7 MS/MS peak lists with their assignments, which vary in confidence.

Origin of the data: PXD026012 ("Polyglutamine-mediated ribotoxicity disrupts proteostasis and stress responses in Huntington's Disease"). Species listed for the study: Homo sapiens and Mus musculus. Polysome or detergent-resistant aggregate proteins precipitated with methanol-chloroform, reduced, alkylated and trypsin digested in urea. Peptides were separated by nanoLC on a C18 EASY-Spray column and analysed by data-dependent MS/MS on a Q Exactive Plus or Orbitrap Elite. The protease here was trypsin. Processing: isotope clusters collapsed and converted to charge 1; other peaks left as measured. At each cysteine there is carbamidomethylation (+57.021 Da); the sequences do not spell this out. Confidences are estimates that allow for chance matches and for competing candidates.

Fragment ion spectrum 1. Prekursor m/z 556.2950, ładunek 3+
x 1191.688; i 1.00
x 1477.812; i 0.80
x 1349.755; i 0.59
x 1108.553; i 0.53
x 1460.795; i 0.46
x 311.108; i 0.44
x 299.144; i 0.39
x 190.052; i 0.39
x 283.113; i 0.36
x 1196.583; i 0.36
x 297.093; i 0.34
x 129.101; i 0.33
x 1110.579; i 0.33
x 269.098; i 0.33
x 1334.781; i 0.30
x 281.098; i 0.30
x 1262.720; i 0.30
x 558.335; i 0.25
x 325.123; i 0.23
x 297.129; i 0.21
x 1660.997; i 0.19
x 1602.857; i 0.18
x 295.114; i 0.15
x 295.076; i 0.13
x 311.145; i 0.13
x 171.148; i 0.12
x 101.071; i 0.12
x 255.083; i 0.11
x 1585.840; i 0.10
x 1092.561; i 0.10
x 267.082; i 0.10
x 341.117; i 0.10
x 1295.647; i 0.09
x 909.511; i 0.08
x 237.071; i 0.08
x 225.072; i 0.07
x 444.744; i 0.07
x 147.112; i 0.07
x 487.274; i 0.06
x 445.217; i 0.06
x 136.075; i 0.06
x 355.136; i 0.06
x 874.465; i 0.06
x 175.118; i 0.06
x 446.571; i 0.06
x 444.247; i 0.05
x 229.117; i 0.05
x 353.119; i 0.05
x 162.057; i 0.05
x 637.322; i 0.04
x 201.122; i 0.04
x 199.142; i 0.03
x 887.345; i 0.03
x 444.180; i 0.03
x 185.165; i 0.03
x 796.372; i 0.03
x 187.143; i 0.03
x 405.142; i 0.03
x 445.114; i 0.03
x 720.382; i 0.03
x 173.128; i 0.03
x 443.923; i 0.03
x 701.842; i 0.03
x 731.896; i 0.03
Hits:
- [+42.0106]-M[+15.9949]QSAPLEQPAKRPR - fairly high
Formula: C70H119N23O22S | Bonds covered: 5 of 13 | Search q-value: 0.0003
Assignments:
x 1191.688; i 1.00; annotation y10
x 1477.812; i 0.80; annotation y13
x 1349.755; i 0.59; annotation y12
x 1108.553; i 0.53; annotation ?
x 1460.795; i 0.46; annotation y13-NH3
x 311.108; i 0.44; annotation ?
x 299.144; i 0.39; annotation ?
x 190.052; i 0.39; annotation b1
x 283.113; i 0.36; annotation ?
x 1196.583; i 0.36; annotation ?
x 297.093; i 0.34; annotation ?
x 129.101; i 0.33; annotation ?
x 1110.579; i 0.33; annotation ?
x 269.098; i 0.33; annotation ?
x 1334.781; i 0.30; annotation ?
x 281.098; i 0.30; annotation ?
x 1262.720; i 0.30; annotation y11
x 558.335; i 0.25; annotation ?
x 325.123; i 0.23; annotation ?
x 297.129; i 0.21; annotation ?
x 1660.997; i 0.19; annotation ?
x 1602.857; i 0.18; annotation ?
x 295.114; i 0.15; annotation ?
x 295.076; i 0.13; annotation ?
x 311.145; i 0.13; annotation ?
x 171.148; i 0.12; annotation ?
x 101.071; i 0.12; annotation Imm-Q
x 255.083; i 0.11; annotation ?
x 1585.840; i 0.10; annotation ?
x 1092.561; i 0.10; annotation ?
x 267.082; i 0.10; annotation ?
x 341.117; i 0.10; annotation ?
x 1295.647; i 0.09; annotation ?
x 909.511; i 0.08; annotation ?
x 237.071; i 0.08; annotation ?
x 225.072; i 0.07; annotation ?
x 444.744; i 0.07; annotation ?
x 147.112; i 0.07; annotation ?
x 487.274; i 0.06; annotation ?
x 445.217; i 0.06; annotation ?
x 136.075; i 0.06; annotation ?
x 355.136; i 0.06; annotation ?
x 874.465; i 0.06; annotation ?
x 175.118; i 0.06; annotation y1
x 446.571; i 0.06; annotation ?
x 444.247; i 0.05; annotation ?
x 229.117; i 0.05; annotation ?
x 353.119; i 0.05; annotation ?
x 162.057; i 0.05; annotation a1
x 637.322; i 0.04; annotation ?
x 201.122; i 0.04; annotation ?
x 199.142; i 0.03; annotation ?
x 887.345; i 0.03; annotation ?
x 444.180; i 0.03; annotation ?
x 185.165; i 0.03; annotation ?
x 796.372; i 0.03; annotation ?
x 187.143; i 0.03; annotation ?
x 405.142; i 0.03; annotation b3
x 445.114; i 0.03; annotation ?
x 720.382; i 0.03; annotation ?
x 173.128; i 0.03; annotation ?
x 443.923; i 0.03; annotation ?
x 701.842; i 0.03; annotation ?
x 731.896; i 0.03; annotation ?

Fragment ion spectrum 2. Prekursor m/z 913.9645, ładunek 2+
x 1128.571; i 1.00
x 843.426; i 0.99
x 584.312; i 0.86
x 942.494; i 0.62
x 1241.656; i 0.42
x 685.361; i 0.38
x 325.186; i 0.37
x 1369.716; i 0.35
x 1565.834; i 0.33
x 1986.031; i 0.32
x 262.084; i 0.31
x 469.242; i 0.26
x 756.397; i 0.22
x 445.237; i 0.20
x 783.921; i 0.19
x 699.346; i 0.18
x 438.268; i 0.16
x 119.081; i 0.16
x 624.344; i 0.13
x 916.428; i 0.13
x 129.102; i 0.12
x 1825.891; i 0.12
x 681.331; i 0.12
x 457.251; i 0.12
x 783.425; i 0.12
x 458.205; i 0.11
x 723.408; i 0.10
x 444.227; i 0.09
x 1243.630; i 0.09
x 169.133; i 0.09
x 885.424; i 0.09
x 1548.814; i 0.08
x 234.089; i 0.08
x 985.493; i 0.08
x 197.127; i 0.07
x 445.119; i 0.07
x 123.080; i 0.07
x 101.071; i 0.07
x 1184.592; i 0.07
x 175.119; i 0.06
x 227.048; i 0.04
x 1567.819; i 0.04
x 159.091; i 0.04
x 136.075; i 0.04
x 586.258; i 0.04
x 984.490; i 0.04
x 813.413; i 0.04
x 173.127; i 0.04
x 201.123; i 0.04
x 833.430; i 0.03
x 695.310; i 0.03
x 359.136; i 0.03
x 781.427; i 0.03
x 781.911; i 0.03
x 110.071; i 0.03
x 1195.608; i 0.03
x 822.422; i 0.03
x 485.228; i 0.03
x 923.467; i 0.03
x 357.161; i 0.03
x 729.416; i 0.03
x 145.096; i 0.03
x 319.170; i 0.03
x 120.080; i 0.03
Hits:
- TCPVQLWVSATPPAGSR - high
Formula: C80H127N23O24S | Bonds covered: 12 of 16 | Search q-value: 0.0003
Assignments:
x 1128.571; i 1.00; annotation y11
x 843.426; i 0.99; annotation y9
x 584.312; i 0.86; annotation y6
x 942.494; i 0.62; annotation y10
x 1241.656; i 0.42; annotation y12
x 685.361; i 0.38; annotation y7
x 325.186; i 0.37; annotation internal PVQ
x 1369.716; i 0.35; annotation y13
x 1565.834; i 0.33; annotation y15
x 1986.031; i 0.32; annotation ?
x 262.084; i 0.31; annotation b2
x 469.242; i 0.26; annotation ?
x 756.397; i 0.22; annotation y8
x 445.237; i 0.20; annotation ?
x 783.921; i 0.19; annotation y15²⁺ M+1
x 699.346; i 0.18; annotation b6
x 438.268; i 0.16; annotation internal PVQL
x 119.081; i 0.16; annotation ?
x 624.344; i 0.13; annotation internal PVQLW
x 916.428; i 0.13; annotation ?
x 129.102; i 0.12; annotation ?
x 1825.891; i 0.12; annotation ?
x 681.331; i 0.12; annotation b6-H2O
x 457.251; i 0.12; annotation ?
x 783.425; i 0.12; annotation y15²⁺
x 458.205; i 0.11; annotation b4
x 723.408; i 0.10; annotation ?
x 444.227; i 0.09; annotation ?
x 1243.630; i 0.09; annotation ?
x 169.133; i 0.09; annotation internal PV-CO
x 885.424; i 0.09; annotation b7
x 1548.814; i 0.08; annotation y15-NH3
x 234.089; i 0.08; annotation a2
x 985.493; i 0.08; annotation ?
x 197.127; i 0.07; annotation internal PV
x 445.119; i 0.07; annotation ?
x 123.080; i 0.07; annotation ?
x 101.071; i 0.07; annotation Imm-Q
x 1184.592; i 0.07; annotation ?
x 175.119; i 0.06; annotation y1
x 227.048; i 0.04; annotation ?
x 1567.819; i 0.04; annotation ?
x 159.091; i 0.04; annotation Imm-W
x 136.075; i 0.04; annotation ?
x 586.258; i 0.04; annotation b5
x 984.490; i 0.04; annotation b8
x 813.413; i 0.04; annotation ?
x 173.127; i 0.04; annotation ?
x 201.123; i 0.04; annotation ?
x 833.430; i 0.03; annotation ?
x 695.310; i 0.03; annotation ?
x 359.136; i 0.03; annotation b3
x 781.427; i 0.03; annotation ?
x 781.911; i 0.03; annotation ?
x 110.071; i 0.03; annotation ?
x 1195.608; i 0.03; annotation ?
x 822.422; i 0.03; annotation ?
x 485.228; i 0.03; annotation ?
x 923.467; i 0.03; annotation ?
x 357.161; i 0.03; annotation ?
x 729.416; i 0.03; annotation ?
x 145.096; i 0.03; annotation ?
x 319.170; i 0.03; annotation y3
x 120.080; i 0.03; annotation ?

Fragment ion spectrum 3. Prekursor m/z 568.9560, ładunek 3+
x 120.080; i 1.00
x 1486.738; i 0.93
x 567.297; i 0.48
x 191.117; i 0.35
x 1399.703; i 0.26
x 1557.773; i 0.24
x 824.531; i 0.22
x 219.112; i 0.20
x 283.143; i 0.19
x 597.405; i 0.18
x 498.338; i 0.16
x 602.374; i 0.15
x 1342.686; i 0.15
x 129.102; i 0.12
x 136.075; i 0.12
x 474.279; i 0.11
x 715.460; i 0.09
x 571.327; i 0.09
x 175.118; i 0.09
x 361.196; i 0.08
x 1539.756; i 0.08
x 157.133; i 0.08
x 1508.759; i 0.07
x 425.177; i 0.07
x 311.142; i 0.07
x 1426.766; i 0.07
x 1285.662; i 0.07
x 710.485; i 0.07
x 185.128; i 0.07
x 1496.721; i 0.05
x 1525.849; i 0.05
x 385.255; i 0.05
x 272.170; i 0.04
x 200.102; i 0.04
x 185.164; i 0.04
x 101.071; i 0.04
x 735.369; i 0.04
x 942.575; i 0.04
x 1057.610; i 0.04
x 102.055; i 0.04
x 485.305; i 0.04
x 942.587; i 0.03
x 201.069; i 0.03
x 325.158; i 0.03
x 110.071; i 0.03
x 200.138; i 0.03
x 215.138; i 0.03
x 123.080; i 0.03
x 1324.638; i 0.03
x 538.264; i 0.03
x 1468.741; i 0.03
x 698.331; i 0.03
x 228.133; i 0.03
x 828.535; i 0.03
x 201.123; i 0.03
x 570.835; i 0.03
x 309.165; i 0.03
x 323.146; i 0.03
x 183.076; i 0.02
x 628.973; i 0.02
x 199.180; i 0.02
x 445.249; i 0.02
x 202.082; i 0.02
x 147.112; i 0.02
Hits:
- FASNVVEKCVTHASR - medium
Assignments:
x 120.080; i 1.00; annotation Imm-F
x 1486.738; i 0.93; annotation y13
x 567.297; i 0.48; annotation ?
x 191.117; i 0.35; annotation a2
x 1399.703; i 0.26; annotation y12
x 1557.773; i 0.24; annotation y14
x 824.531; i 0.22; annotation ?
x 219.112; i 0.20; annotation b2
x 283.143; i 0.19; annotation ?
x 597.405; i 0.18; annotation ?
x 498.338; i 0.16; annotation ?
x 602.374; i 0.15; annotation ?
x 1342.686; i 0.15; annotation ?
x 129.102; i 0.12; annotation ?
x 136.075; i 0.12; annotation ?
x 474.279; i 0.11; annotation ?
x 715.460; i 0.09; annotation ?
x 571.327; i 0.09; annotation ?
x 175.118; i 0.09; annotation y1
x 361.196; i 0.08; annotation ?
x 1539.756; i 0.08; annotation y14-H2O
x 157.133; i 0.08; annotation ?
x 1508.759; i 0.07; annotation ?
x 425.177; i 0.07; annotation ?
x 311.142; i 0.07; annotation ?
x 1426.766; i 0.07; annotation ?
x 1285.662; i 0.07; annotation y11
x 710.485; i 0.07; annotation ?
x 185.128; i 0.07; annotation ?
x 1496.721; i 0.05; annotation ?
x 1525.849; i 0.05; annotation ?
x 385.255; i 0.05; annotation ?
x 272.170; i 0.04; annotation ?
x 200.102; i 0.04; annotation ?
x 185.164; i 0.04; annotation ?
x 101.071; i 0.04; annotation ?
x 735.369; i 0.04; annotation ?
x 942.575; i 0.04; annotation ?
x 1057.610; i 0.04; annotation ?
x 102.055; i 0.04; annotation Imm-E
x 485.305; i 0.04; annotation ?
x 942.587; i 0.03; annotation ?
x 201.069; i 0.03; annotation ?
x 325.158; i 0.03; annotation ?
x 110.071; i 0.03; annotation Imm-H
x 200.138; i 0.03; annotation ?
x 215.138; i 0.03; annotation ?
x 123.080; i 0.03; annotation ?
x 1324.638; i 0.03; annotation ?
x 538.264; i 0.03; annotation ?
x 1468.741; i 0.03; annotation ?
x 698.331; i 0.03; annotation ?
x 228.133; i 0.03; annotation ?
x 828.535; i 0.03; annotation ?
x 201.123; i 0.03; annotation internal VT
x 570.835; i 0.03; annotation ?
x 309.165; i 0.03; annotation ?
x 323.146; i 0.03; annotation ?
x 183.076; i 0.02; annotation ?
x 628.973; i 0.02; annotation ?
x 199.180; i 0.02; annotation ?
x 445.249; i 0.02; annotation ?
x 202.082; i 0.02; annotation internal SN
x 147.112; i 0.02; annotation ?

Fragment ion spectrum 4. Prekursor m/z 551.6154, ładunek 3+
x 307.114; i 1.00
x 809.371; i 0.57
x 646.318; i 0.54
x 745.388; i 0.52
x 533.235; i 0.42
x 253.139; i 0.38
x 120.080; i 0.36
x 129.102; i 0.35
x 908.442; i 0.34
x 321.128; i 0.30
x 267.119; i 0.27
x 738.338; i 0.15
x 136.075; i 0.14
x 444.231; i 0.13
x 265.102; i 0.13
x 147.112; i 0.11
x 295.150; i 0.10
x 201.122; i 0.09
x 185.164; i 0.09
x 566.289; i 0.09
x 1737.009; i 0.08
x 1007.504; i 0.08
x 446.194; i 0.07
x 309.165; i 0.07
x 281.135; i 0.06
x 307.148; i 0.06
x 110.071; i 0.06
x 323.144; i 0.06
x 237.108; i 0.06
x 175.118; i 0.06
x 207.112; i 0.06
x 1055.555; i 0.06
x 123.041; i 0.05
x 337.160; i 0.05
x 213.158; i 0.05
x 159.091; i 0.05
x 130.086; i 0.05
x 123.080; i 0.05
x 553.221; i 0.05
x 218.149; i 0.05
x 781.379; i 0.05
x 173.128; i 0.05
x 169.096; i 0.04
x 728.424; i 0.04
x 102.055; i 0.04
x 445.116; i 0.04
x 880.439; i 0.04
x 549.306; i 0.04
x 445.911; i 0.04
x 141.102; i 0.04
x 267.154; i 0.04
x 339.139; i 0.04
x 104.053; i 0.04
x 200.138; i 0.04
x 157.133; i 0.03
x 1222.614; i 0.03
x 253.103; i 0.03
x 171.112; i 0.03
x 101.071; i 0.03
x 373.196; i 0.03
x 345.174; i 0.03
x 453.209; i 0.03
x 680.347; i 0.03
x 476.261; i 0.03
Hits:
- IGSLM[+15.9949]VQVEVDFRSG - fairly high
Formula: C71H117N19O24S | Bonds covered: 3 of 14 | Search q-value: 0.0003
Assignments:
x 307.114; i 1.00; annotation ?
x 809.371; i 0.57; annotation y7
x 646.318; i 0.54; annotation ?
x 745.388; i 0.52; annotation b7
x 533.235; i 0.42; annotation ?
x 253.139; i 0.38; annotation ?
x 120.080; i 0.36; annotation Imm-F
x 129.102; i 0.35; annotation ?
x 908.442; i 0.34; annotation y8
x 321.128; i 0.30; annotation ?
x 267.119; i 0.27; annotation ?
x 738.338; i 0.15; annotation ?
x 136.075; i 0.14; annotation ?
x 444.231; i 0.13; annotation ?
x 265.102; i 0.13; annotation ?
x 147.112; i 0.11; annotation ?
x 295.150; i 0.10; annotation ?
x 201.122; i 0.09; annotation ?
x 185.164; i 0.09; annotation ?
x 566.289; i 0.09; annotation ?
x 1737.009; i 0.08; annotation ?
x 1007.504; i 0.08; annotation ?
x 446.194; i 0.07; annotation ?
x 309.165; i 0.07; annotation ?
x 281.135; i 0.06; annotation ?
x 307.148; i 0.06; annotation ?
x 110.071; i 0.06; annotation ?
x 323.144; i 0.06; annotation ?
x 237.108; i 0.06; annotation ?
x 175.118; i 0.06; annotation ?
x 207.112; i 0.06; annotation ?
x 1055.555; i 0.06; annotation ?
x 123.041; i 0.05; annotation ?
x 337.160; i 0.05; annotation ?
x 213.158; i 0.05; annotation ?
x 159.091; i 0.05; annotation ?
x 130.086; i 0.05; annotation ?
x 123.080; i 0.05; annotation ?
x 553.221; i 0.05; annotation ?
x 218.149; i 0.05; annotation ?
x 781.379; i 0.05; annotation ?
x 173.128; i 0.05; annotation ?
x 169.096; i 0.04; annotation ?
x 728.424; i 0.04; annotation ?
x 102.055; i 0.04; annotation Imm-E
x 445.116; i 0.04; annotation ?
x 880.439; i 0.04; annotation ?
x 549.306; i 0.04; annotation ?
x 445.911; i 0.04; annotation ?
x 141.102; i 0.04; annotation ?
x 267.154; i 0.04; annotation ?
x 339.139; i 0.04; annotation ?
x 104.053; i 0.04; annotation Imm-M
x 200.138; i 0.04; annotation ?
x 157.133; i 0.03; annotation ?
x 1222.614; i 0.03; annotation ?
x 253.103; i 0.03; annotation ?
x 171.112; i 0.03; annotation b2
x 101.071; i 0.03; annotation Imm-Q
x 373.196; i 0.03; annotation ?
x 345.174; i 0.03; annotation ?
x 453.209; i 0.03; annotation ?
x 680.347; i 0.03; annotation ?
x 476.261; i 0.03; annotation ?

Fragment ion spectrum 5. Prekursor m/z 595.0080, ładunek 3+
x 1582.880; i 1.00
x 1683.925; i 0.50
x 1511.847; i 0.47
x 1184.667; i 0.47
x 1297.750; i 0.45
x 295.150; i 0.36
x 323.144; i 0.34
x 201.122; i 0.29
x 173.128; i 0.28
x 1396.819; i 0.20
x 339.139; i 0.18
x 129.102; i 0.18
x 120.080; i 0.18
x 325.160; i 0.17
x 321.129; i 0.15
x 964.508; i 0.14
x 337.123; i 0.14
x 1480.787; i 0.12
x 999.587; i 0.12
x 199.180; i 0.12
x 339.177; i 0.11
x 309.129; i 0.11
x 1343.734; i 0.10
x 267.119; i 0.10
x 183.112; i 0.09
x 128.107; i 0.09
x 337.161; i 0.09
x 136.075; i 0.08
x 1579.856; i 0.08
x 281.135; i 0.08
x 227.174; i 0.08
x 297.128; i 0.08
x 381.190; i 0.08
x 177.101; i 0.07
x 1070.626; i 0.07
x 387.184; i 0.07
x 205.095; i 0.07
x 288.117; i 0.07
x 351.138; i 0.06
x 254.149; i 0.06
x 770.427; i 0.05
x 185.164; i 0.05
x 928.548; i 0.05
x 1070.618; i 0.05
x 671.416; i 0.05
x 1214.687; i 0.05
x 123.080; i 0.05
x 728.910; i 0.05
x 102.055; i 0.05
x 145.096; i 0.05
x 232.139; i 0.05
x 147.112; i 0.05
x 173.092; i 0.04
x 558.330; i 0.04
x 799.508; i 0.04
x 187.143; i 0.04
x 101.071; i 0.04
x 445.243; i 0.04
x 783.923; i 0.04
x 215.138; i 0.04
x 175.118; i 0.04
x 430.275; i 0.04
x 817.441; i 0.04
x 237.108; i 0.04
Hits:
- VTADVINAAEKLQVVGR - high
Formula: C77H135N23O25 | Bonds covered: 15 of 16 | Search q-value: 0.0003
Assignments:
x 1582.880; i 1.00; annotation y15
x 1683.925; i 0.50; annotation y16
x 1511.847; i 0.47; annotation y14
x 1184.667; i 0.47; annotation y11
x 1297.750; i 0.45; annotation y12
x 295.150; i 0.36; annotation ?
x 323.144; i 0.34; annotation ?
x 201.122; i 0.29; annotation b2
x 173.128; i 0.28; annotation a2
x 1396.819; i 0.20; annotation y13
x 339.139; i 0.18; annotation ?
x 129.102; i 0.18; annotation ?
x 120.080; i 0.18; annotation ?
x 325.160; i 0.17; annotation ?
x 321.129; i 0.15; annotation ?
x 964.508; i 0.14; annotation ?
x 337.123; i 0.14; annotation ?
x 1480.787; i 0.12; annotation ?
x 999.587; i 0.12; annotation y9
x 199.180; i 0.12; annotation ?
x 339.177; i 0.11; annotation ?
x 309.129; i 0.11; annotation ?
x 1343.734; i 0.10; annotation ?
x 267.119; i 0.10; annotation ?
x 183.112; i 0.09; annotation b2-H2O
x 128.107; i 0.09; annotation ?
x 337.161; i 0.09; annotation ?
x 136.075; i 0.08; annotation ?
x 1579.856; i 0.08; annotation ?
x 281.135; i 0.08; annotation ?
x 227.174; i 0.08; annotation ?
x 297.128; i 0.08; annotation ?
x 381.190; i 0.08; annotation ?
x 177.101; i 0.07; annotation ?
x 1070.626; i 0.07; annotation y10
x 387.184; i 0.07; annotation b4
x 205.095; i 0.07; annotation ?
x 288.117; i 0.07; annotation internal TAD
x 351.138; i 0.06; annotation ?
x 254.149; i 0.06; annotation b3-H2O
x 770.427; i 0.05; annotation ?
x 185.164; i 0.05; annotation ?
x 928.548; i 0.05; annotation y8
x 1070.618; i 0.05; annotation ?
x 671.416; i 0.05; annotation y6
x 1214.687; i 0.05; annotation ?
x 123.080; i 0.05; annotation ?
x 728.910; i 0.05; annotation ?
x 102.055; i 0.05; annotation Imm-E
x 145.096; i 0.05; annotation internal TA-CO
x 232.139; i 0.05; annotation y2
x 147.112; i 0.05; annotation ?
x 173.092; i 0.04; annotation internal TA
x 558.330; i 0.04; annotation y5
x 799.508; i 0.04; annotation y7
x 187.143; i 0.04; annotation ?
x 101.071; i 0.04; annotation Imm-Q
x 445.243; i 0.04; annotation ?
x 783.923; i 0.04; annotation ?
x 215.138; i 0.04; annotation ?
x 175.118; i 0.04; annotation y1
x 430.275; i 0.04; annotation y4
x 817.441; i 0.04; annotation ?
x 237.108; i 0.04; annotation ?

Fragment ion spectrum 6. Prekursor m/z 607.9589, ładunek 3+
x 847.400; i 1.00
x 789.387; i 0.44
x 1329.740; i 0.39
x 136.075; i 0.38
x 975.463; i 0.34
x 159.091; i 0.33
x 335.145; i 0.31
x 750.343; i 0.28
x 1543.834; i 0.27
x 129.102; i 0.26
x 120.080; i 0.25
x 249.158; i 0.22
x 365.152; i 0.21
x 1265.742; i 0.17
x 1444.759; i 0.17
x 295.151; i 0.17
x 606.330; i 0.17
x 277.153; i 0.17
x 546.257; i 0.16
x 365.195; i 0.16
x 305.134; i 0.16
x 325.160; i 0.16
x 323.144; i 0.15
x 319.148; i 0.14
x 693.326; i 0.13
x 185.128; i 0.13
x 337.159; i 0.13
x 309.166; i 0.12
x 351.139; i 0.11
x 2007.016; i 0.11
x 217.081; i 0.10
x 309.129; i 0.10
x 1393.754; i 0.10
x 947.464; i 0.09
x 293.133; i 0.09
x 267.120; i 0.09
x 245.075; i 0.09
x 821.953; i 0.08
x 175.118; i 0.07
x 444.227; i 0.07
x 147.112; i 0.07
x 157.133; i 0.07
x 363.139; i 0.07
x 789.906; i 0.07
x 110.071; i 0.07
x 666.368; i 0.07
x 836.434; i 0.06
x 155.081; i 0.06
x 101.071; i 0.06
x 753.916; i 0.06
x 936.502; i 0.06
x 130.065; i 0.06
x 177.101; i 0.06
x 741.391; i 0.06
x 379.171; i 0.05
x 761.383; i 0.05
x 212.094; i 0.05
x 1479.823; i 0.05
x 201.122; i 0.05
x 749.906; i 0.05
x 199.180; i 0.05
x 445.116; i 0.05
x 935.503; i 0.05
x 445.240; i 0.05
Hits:
- DEAGRFLWPGFGENAR - fairly high
Formula: C82H116N24O24 | Bonds covered: 7 of 15 | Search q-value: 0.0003
Assignments:
x 847.400; i 1.00; annotation y8
x 789.387; i 0.44; annotation b7
x 1329.740; i 0.39; annotation ?
x 136.075; i 0.38; annotation ?
x 975.463; i 0.34; annotation b8
x 159.091; i 0.33; annotation Imm-W
x 335.145; i 0.31; annotation ?
x 750.343; i 0.28; annotation y7
x 1543.834; i 0.27; annotation ?
x 129.102; i 0.26; annotation ?
x 120.080; i 0.25; annotation Imm-F
x 249.158; i 0.22; annotation ?
x 365.152; i 0.21; annotation ?
x 1265.742; i 0.17; annotation ?
x 1444.759; i 0.17; annotation ?
x 295.151; i 0.17; annotation ?
x 606.330; i 0.17; annotation ?
x 277.153; i 0.17; annotation ?
x 546.257; i 0.16; annotation y5
x 365.195; i 0.16; annotation ?
x 305.134; i 0.16; annotation ?
x 325.160; i 0.16; annotation ?
x 323.144; i 0.15; annotation ?
x 319.148; i 0.14; annotation ?
x 693.326; i 0.13; annotation y6
x 185.128; i 0.13; annotation ?
x 337.159; i 0.13; annotation ?
x 309.166; i 0.12; annotation ?
x 351.139; i 0.11; annotation ?
x 2007.016; i 0.11; annotation ?
x 217.081; i 0.10; annotation a2
x 309.129; i 0.10; annotation ?
x 1393.754; i 0.10; annotation ?
x 947.464; i 0.09; annotation a8
x 293.133; i 0.09; annotation ?
x 267.120; i 0.09; annotation ?
x 245.075; i 0.09; annotation b2
x 821.953; i 0.08; annotation ?
x 175.118; i 0.07; annotation y1
x 444.227; i 0.07; annotation ?
x 147.112; i 0.07; annotation ?
x 157.133; i 0.07; annotation ?
x 363.139; i 0.07; annotation ?
x 789.906; i 0.07; annotation ?
x 110.071; i 0.07; annotation ?
x 666.368; i 0.07; annotation ?
x 836.434; i 0.06; annotation ?
x 155.081; i 0.06; annotation ?
x 101.071; i 0.06; annotation ?
x 753.916; i 0.06; annotation ?
x 936.502; i 0.06; annotation ?
x 130.065; i 0.06; annotation ?
x 177.101; i 0.06; annotation ?
x 741.391; i 0.06; annotation ?
x 379.171; i 0.05; annotation ?
x 761.383; i 0.05; annotation ?
x 212.094; i 0.05; annotation ?
x 1479.823; i 0.05; annotation ?
x 201.122; i 0.05; annotation ?
x 749.906; i 0.05; annotation ?
x 199.180; i 0.05; annotation ?
x 445.116; i 0.05; annotation ?
x 935.503; i 0.05; annotation ?
x 445.240; i 0.05; annotation ?

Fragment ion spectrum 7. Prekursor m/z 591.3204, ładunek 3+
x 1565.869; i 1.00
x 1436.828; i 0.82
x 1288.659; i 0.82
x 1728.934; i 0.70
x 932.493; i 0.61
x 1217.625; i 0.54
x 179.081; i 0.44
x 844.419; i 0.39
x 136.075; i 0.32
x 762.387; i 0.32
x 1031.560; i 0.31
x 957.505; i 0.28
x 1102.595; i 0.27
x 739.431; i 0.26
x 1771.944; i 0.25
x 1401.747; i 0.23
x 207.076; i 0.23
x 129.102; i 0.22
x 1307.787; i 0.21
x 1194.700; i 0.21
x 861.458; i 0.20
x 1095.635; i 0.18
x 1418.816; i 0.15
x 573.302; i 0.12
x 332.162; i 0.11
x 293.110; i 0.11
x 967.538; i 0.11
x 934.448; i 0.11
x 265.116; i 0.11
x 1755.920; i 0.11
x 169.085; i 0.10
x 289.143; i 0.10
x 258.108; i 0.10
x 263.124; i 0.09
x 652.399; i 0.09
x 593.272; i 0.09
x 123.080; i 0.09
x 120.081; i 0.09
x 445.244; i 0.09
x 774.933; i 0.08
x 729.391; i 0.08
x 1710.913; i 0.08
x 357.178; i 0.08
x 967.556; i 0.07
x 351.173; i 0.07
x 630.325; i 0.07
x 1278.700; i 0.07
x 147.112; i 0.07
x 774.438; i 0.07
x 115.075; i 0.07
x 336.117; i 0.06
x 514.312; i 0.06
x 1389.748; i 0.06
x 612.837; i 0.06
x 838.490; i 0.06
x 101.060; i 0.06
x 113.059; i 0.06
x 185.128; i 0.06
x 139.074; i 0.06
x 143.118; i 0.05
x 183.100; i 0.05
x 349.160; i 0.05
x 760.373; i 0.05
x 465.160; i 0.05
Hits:
- EQILAVARQVESLCR - low
Assignments:
x 1565.869; i 1.00; annotation ?
x 1436.828; i 0.82; annotation ?
x 1288.659; i 0.82; annotation y11
x 1728.934; i 0.70; annotation ?
x 932.493; i 0.61; annotation ?
x 1217.625; i 0.54; annotation y10
x 179.081; i 0.44; annotation ?
x 844.419; i 0.39; annotation ?
x 136.075; i 0.32; annotation ?
x 762.387; i 0.32; annotation ?
x 1031.560; i 0.31; annotation ?
x 957.505; i 0.28; annotation ?
x 1102.595; i 0.27; annotation ?
x 739.431; i 0.26; annotation ?
x 1771.944; i 0.25; annotation prec
x 1401.747; i 0.23; annotation y12
x 207.076; i 0.23; annotation ?
x 129.102; i 0.22; annotation ?
x 1307.787; i 0.21; annotation ?
x 1194.700; i 0.21; annotation ?
x 861.458; i 0.20; annotation ?
x 1095.635; i 0.18; annotation ?
x 1418.816; i 0.15; annotation ?
x 573.302; i 0.12; annotation ?
x 332.162; i 0.11; annotation ?
x 293.110; i 0.11; annotation ?
x 967.538; i 0.11; annotation ?
x 934.448; i 0.11; annotation ?
x 265.116; i 0.11; annotation ?
x 1755.920; i 0.11; annotation ?
x 169.085; i 0.10; annotation ?
x 289.143; i 0.10; annotation ?
x 258.108; i 0.10; annotation b2
x 263.124; i 0.09; annotation ?
x 652.399; i 0.09; annotation ?
x 593.272; i 0.09; annotation ?
x 123.080; i 0.09; annotation ?
x 120.081; i 0.09; annotation ?
x 445.244; i 0.09; annotation ?
x 774.933; i 0.08; annotation ?
x 729.391; i 0.08; annotation ?
x 1710.913; i 0.08; annotation ?
x 357.178; i 0.08; annotation ?
x 967.556; i 0.07; annotation ?
x 351.173; i 0.07; annotation ?
x 630.325; i 0.07; annotation ?
x 1278.700; i 0.07; annotation ?
x 147.112; i 0.07; annotation ?
x 774.438; i 0.07; annotation ?
x 115.075; i 0.07; annotation ?
x 336.117; i 0.06; annotation ?
x 514.312; i 0.06; annotation ?
x 1389.748; i 0.06; annotation ?
x 612.837; i 0.06; annotation ?
x 838.490; i 0.06; annotation ?
x 101.060; i 0.06; annotation ?
x 113.059; i 0.06; annotation ?
x 185.128; i 0.06; annotation ?
x 139.074; i 0.06; annotation ?
x 143.118; i 0.05; annotation ?
x 183.100; i 0.05; annotation ?
x 349.160; i 0.05; annotation ?
x 760.373; i 0.05; annotation ?
x 465.160; i 0.05; annotation ?